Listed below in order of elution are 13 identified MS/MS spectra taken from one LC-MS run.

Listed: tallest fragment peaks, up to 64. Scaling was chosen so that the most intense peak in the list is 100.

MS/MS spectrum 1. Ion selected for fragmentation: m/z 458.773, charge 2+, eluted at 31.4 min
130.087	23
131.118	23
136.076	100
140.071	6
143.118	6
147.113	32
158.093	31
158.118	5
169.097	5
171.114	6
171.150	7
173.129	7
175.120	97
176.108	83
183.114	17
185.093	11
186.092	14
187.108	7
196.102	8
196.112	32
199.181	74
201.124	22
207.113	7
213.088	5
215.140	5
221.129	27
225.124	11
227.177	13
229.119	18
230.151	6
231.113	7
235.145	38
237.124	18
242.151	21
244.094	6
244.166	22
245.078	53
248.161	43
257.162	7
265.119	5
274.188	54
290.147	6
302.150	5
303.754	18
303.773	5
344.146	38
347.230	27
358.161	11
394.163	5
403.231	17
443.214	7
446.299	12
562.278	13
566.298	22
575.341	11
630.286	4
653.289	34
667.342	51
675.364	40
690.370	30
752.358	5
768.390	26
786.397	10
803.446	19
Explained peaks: 199.181: a2, 248.161: y2, 344.146: DEV internal, 147.113: y1, 690.370: y6, 347.230: y3, 130.087: y1-17, 803.446: y7, 227.177: b2, 446.299: y4, 358.161: IDE internal, 575.341: y5, 443.214: DEVV internal, 230.151: y2-18, 215.140: y4-17^2
Shortlist:
- IIDEVVTK (0.99)
Cleavages seen: 7 of 7 | Organism: Equus caballus

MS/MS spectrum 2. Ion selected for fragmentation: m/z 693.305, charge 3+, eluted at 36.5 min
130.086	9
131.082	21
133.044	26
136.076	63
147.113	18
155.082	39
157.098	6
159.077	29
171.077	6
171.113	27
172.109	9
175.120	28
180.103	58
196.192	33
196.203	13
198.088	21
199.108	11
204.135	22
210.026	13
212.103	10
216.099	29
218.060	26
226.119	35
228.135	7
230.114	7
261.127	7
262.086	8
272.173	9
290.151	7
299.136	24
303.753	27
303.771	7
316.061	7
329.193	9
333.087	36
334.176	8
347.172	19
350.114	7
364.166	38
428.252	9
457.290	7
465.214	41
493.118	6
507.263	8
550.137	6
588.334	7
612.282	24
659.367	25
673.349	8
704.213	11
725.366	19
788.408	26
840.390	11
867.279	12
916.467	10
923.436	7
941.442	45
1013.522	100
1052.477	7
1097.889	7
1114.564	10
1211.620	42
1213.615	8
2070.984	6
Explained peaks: 1013.522: y9, 136.076: Imm-Y, 1211.620: y11, 333.087: b3, 175.120: y1, 788.408: y7, 218.060: b2, 133.044: a1, 659.367: y6, 867.279: b8, 704.213: b7, 1114.564: y10, 212.103: GPG internal, 916.467: y8, 272.173: y2, 329.193: y3, 507.263: y9^2, 588.334: y5, 457.290: y4, 550.137: b5, 493.118: b4
Shortlist:
- C[Carbamidomethyl]GDC[Carbamidomethyl]GPGYPTPQEAMKGPR (0.99)
Cleavages seen: 16 of 18 | Organism: Equus caballus

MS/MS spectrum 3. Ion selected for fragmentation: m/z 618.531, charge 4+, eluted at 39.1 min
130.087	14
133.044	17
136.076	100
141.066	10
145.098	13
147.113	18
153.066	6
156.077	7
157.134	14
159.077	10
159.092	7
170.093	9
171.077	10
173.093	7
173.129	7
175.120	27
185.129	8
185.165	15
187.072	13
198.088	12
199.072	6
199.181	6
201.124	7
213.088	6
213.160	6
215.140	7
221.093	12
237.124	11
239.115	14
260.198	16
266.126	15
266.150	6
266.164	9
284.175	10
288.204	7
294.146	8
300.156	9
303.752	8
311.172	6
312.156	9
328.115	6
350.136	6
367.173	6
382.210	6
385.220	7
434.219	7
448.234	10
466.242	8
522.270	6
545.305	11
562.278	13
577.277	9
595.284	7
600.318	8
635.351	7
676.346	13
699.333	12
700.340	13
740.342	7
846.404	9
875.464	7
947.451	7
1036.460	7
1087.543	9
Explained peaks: 147.113: y1, 133.044: Imm-C(cam), 260.198: y2, 266.126: b2, 130.087: y1-17, 448.234: b4-18, 577.277: b5-18, 1087.543: y9, 466.242: b4, 159.092: Imm-W, 595.284: b5, 875.464: y7, 367.173: b3
Shortlist:
- HQTVEQNTDGC[Carbamidomethyl]NPDDWAKDLK (0.90)
Cleavages seen: 8 of 20 | Organism: Equus caballus

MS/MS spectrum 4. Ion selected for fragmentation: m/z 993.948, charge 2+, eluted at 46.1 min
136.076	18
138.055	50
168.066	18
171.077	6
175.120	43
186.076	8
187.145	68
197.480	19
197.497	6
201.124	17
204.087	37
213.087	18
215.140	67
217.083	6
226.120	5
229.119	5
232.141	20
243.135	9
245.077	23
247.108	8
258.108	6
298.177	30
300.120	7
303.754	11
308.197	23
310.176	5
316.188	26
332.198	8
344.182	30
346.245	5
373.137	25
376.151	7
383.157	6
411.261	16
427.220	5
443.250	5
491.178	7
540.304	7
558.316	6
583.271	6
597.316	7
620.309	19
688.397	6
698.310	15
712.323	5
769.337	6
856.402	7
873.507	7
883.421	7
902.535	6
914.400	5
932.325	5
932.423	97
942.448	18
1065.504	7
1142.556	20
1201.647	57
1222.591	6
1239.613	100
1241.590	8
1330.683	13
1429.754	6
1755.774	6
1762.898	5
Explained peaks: 1239.613: y11, 932.423: y8, 175.120: y1, 373.137: b4, 308.197: PPI internal, 1142.556: y10, 620.309: y11^2, 136.076: Imm-Y, 698.310: y6, 376.151: DYP internal, 491.178: DYPD internal, 258.108: b3, 1222.591: y11-17
Shortlist:
- GAEDYPDPPIPHSFSSDR (0.90)
Cleavages seen: 7 of 17 | Organism: Equus caballus

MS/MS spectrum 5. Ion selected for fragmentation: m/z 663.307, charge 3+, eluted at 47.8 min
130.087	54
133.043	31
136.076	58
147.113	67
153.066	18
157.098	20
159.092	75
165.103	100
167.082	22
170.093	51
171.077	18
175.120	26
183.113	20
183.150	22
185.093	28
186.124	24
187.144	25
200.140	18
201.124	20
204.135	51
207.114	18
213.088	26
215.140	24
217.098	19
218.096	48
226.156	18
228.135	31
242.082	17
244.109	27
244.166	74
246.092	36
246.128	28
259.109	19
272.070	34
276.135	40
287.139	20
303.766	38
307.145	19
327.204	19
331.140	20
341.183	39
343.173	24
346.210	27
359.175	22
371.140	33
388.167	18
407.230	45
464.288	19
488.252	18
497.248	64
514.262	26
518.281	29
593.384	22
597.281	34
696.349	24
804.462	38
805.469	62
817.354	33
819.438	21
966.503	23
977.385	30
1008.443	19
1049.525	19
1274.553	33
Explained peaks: 147.113: y1, 130.087: y1-17, 597.281: b5-18, 272.070: b2-17, 1274.553: y11, 371.140: b3-17, 817.354: y7, 133.043: Imm-C(cam), 977.385: y8, 514.262: y4, 696.349: b6-18, 388.167: b3
Shortlist:
- QC[Carbamidomethyl]VINVPSLC[Carbamidomethyl]GMDHTEK (0.90)
Cleavages seen: 6 of 16 | Organism: Equus caballus

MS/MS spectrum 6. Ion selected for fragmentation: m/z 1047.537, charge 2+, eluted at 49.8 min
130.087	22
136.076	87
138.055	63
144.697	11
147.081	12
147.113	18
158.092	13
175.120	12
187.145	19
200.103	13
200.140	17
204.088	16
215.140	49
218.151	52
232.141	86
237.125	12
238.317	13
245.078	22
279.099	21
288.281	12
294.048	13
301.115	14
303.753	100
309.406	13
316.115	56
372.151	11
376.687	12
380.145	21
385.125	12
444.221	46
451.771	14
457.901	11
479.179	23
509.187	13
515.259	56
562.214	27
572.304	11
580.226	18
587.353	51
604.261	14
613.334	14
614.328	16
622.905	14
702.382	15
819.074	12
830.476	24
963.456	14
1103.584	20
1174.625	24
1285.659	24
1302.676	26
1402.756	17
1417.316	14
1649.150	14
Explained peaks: 136.076: Imm-Y, 316.115: DEA internal, 218.151: y2, 587.353: y6, 215.140: b2, 1174.625: y11, 830.476: y8, 1285.659: y12-17, 479.179: YDEA internal, 130.087: y1-17, 380.145: TYD internal, 1103.584: y10, 187.145: a2, 147.113: y1, 200.140: y2-18, 702.382: y7, 604.261: b5-18, 509.187: TYDE internal, 372.151: DGAQ internal
Shortlist:
- LTYDEAVQAC[Carbamidomethyl]LKDGAQIAK (0.99)
Cleavages seen: 8 of 18 | Organism: Equus caballus

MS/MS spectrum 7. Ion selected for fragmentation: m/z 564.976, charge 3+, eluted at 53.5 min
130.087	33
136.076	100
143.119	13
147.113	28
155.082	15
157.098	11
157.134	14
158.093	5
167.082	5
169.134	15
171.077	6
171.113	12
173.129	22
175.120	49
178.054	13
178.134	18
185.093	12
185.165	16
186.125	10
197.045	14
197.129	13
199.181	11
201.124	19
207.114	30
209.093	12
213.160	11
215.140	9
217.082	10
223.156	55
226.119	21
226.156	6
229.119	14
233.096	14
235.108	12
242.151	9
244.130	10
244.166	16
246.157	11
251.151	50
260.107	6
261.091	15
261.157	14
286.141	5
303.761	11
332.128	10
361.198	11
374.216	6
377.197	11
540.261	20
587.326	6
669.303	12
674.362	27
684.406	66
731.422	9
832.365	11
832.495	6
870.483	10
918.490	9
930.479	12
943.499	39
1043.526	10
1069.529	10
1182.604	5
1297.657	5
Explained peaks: 175.120: y1, 943.499: y9, 157.098: b2, 731.422: y7, 158.093: y1-17
Shortlist:
- VGLTELHPDVFAAAPR (0.90)
Cleavages seen: 4 of 15 | Organism: Equus caballus

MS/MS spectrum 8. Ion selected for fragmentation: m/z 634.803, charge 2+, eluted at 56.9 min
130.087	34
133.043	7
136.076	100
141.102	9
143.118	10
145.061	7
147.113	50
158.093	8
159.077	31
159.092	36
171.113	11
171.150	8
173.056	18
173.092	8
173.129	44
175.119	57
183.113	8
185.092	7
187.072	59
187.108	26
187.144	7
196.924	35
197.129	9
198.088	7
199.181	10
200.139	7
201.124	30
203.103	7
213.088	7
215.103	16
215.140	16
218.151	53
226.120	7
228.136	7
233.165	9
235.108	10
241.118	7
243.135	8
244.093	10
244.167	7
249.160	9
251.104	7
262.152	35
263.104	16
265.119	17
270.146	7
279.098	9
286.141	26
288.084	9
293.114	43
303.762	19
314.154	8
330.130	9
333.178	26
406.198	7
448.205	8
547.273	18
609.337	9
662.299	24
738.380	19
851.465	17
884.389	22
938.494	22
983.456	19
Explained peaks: 187.072: b2, 175.119: y1, 159.092: Imm-W, 262.152: y2, 159.077: a2, 286.141: b3, 884.389: y7, 983.456: y8, 158.093: y1-17
Shortlist:
- DAVVSSFWDSR (0.98)
Cleavages seen: 5 of 10 | Organism: Equus caballus
Likely interfering peptide: MSLSLEVATYR, 2+, precursor 635.33. Ions: 609.337: y5, 738.380: y6, 851.465: y7, 938.494: y8

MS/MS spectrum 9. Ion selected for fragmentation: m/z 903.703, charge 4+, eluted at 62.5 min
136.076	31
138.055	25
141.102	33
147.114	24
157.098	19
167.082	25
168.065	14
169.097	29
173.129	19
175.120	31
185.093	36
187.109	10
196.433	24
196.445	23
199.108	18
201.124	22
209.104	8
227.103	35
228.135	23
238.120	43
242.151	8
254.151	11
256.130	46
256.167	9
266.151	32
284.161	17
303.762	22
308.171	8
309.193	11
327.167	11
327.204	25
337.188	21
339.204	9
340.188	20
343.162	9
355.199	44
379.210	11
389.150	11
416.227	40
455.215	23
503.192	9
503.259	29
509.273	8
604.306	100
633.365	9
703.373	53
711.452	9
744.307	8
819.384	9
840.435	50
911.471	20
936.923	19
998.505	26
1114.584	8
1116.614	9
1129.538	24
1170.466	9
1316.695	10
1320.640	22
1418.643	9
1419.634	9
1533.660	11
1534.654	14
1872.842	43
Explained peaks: 604.306: y6, 703.373: y7, 840.435: y8, 256.130: b3, 355.199: b4, 238.120: b3-18, 1872.842: y18, 416.227: y4, 185.093: PS internal, 227.103: PE internal, 141.102: a2, 266.151: PSV-18 internal, 175.120: y1, 169.097: b2, 503.259: y5, 998.505: y10, 167.082: PS-18 internal, 327.204: a4, 1129.538: y11, 228.135: a3, 455.215: PEID internal, 201.124: TV internal, 337.188: b4-18, 911.471: y9, 340.188: IPE internal, 157.098: VG internal, 173.129: TV-28 internal, 936.923: y18^2, 199.108: PE-28 internal, 284.161: PSV internal, 1534.654: y15 13C, 389.150: IC[Carbamidomethyl]D internal, 1533.660: y15, 187.109: SV internal, 503.192: C[Carbamidomethyl]DLN internal, 1419.634: y14 13C, 1418.643: y14, 343.162: DLN internal, 509.273: b6-18, 209.104: AH internal, 308.171: AHV internal
Shortlist:
- APSVATVGSIC[Carbamidomethyl]DLNLKIPEIDSSDMSAHVTSPSGR (0.90)
Cleavages seen: 15 of 34 | Organism: Equus caballus

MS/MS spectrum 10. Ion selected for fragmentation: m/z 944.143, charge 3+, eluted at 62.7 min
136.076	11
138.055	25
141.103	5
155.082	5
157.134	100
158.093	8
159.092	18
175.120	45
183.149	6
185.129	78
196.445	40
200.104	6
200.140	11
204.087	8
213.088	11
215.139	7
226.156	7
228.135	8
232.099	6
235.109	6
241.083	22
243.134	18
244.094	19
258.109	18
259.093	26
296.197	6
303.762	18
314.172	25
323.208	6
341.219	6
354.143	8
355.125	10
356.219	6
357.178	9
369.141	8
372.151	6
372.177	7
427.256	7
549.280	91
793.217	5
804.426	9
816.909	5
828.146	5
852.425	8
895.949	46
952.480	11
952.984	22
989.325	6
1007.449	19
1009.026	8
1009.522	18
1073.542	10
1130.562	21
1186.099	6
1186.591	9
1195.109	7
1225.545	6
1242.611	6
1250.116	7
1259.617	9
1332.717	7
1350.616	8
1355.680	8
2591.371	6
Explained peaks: 157.134: a2, 549.280: y4, 185.129: b2, 895.949: y17^2, 175.120: y1, 259.093: EE internal, 314.172: b3, 241.083: EE-18 internal, 952.984: y18^2 13C, 1130.562: y21^2, 244.094: NE internal, 1007.449: y9, 1009.522: y19^2 13C, 243.134: LE internal, 258.109: EQ internal, 159.092: Imm-W, 952.480: y18^2, 1073.542: y20^2, 1186.591: y22-17^2 13C, 357.178: NEL internal, 1259.617: y11-17, 158.093: y1-17, 1009.026: y19^2, 228.135: LGG internal, 354.143: EQN-18 internal, 852.425: y16^2, 372.177: LEE internal, 215.139: LE-28 internal, 1250.116: y23-18^2, 356.219: ELL internal, 372.151: EQN internal, 341.219: LGGL internal, 1186.099: y22-17^2, 200.104: AQ internal, 816.909: y15^2
Shortlist:
- ALEEQNELLSAELGGLRAQSGDTSWR (0.90)
Cleavages seen: 12 of 25 | Organism: Equus caballus

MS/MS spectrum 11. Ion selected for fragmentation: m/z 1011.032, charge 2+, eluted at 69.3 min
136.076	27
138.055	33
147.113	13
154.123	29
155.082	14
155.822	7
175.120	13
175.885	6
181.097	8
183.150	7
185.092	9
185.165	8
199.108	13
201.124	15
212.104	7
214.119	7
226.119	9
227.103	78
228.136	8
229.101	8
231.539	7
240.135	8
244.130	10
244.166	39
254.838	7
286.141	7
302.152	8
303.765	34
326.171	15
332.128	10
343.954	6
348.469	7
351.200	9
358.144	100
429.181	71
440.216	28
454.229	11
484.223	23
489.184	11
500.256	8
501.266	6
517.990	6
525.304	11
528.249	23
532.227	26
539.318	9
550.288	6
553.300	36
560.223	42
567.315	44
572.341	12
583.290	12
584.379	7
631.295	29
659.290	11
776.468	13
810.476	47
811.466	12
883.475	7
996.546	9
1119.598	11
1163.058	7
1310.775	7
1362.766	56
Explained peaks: 358.144: b3, 429.181: PEMA internal, 1362.766: y12, 810.476: y7, 567.315: PEVQL internal, 560.223: b5, 244.166: y2, 553.300: PDVQL internal, 631.295: a6, 440.216: PDVQ internal, 532.227: a5, 528.249: PEMAV internal, 326.171: PEV internal, 147.113: y1, 659.290: b6, 454.229: PEVQ internal, 489.184: b4, 332.128: EMA internal, 302.152: MAV internal, 229.101: b2, 584.379: y5
Shortlist:
- MPEMAVPDVQLPEVQLPK (0.99)
Cleavages seen: 9 of 17 | Organism: Equus caballus

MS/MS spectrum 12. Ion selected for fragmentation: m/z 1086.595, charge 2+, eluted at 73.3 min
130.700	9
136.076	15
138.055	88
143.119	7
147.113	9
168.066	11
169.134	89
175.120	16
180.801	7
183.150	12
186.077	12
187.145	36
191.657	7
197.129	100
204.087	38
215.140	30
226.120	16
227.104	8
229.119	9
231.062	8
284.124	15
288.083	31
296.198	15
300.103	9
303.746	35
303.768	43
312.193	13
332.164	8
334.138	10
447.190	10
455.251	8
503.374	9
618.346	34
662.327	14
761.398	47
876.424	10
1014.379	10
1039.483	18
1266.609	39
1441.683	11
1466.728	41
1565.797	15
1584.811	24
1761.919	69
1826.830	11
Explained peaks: 197.129: b2-18, 1761.919: y16, 761.398: y7, 1466.728: y13, 1266.609: y11, 187.145: a2, 215.140: b2, 1039.483: y9, 175.120: y1, 1565.797: y14, 296.198: VPV internal, 136.076: Imm-Y, 662.327: y6, 312.193: b3, 876.424: y8
Shortlist:
- TLPVPVVSLNIYDVGPTTMR (0.99)
Cleavages seen: 11 of 19 | Organism: Equus caballus

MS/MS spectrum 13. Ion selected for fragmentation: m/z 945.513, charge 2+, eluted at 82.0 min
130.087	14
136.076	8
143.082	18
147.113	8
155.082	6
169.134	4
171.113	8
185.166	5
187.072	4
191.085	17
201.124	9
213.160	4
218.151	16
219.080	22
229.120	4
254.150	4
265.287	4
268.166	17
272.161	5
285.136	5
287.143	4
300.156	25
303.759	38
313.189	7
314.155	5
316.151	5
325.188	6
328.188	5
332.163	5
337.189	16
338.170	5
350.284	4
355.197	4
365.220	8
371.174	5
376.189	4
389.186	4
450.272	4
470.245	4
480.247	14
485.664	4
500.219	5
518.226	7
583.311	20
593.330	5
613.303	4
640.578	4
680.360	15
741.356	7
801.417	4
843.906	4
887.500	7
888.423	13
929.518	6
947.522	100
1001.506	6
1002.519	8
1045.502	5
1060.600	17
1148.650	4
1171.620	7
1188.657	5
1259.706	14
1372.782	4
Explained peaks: 947.522: y9, 300.156: LGE internal, 219.080: b2, 583.311: PGLSLD internal, 191.085: a2, 1060.600: y10, 268.166: IPG internal, 218.151: y2, 680.360: y6, 480.247: y4, 1259.706: y12, 130.087: y1-17, 201.124: y2-17, 365.220: y3, 147.113: y1, 171.113: LG internal, 313.189: LAQ internal, 518.226: b5, 1171.620: y11-17, 929.518: y9-18, 155.082: PG internal, 500.219: b5-18, 371.174: b4-18, 1188.657: y11, 332.163: b3, 316.151: SLD internal, 593.330: y5, 314.155: b3-18, 1372.782: y13, 355.197: PGLS internal, 389.186: b4, 376.189: LDF internal, 613.303: b6-18, 187.072: GE internal, 229.120: LD internal
Shortlist:
- SMLGELAQIPGLSLDFAK (0.99)
Cleavages seen: 14 of 17

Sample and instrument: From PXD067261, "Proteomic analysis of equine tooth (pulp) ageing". The sample under study is from Equus caballus. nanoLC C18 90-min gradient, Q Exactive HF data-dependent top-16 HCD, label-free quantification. Experimental condition: material: dental pulp of cheek tooth; extract: guanidine hydrochloride extract. The digest was prepared with trypsin. The mass spectrometer used for acquisition was Q Exactive HF.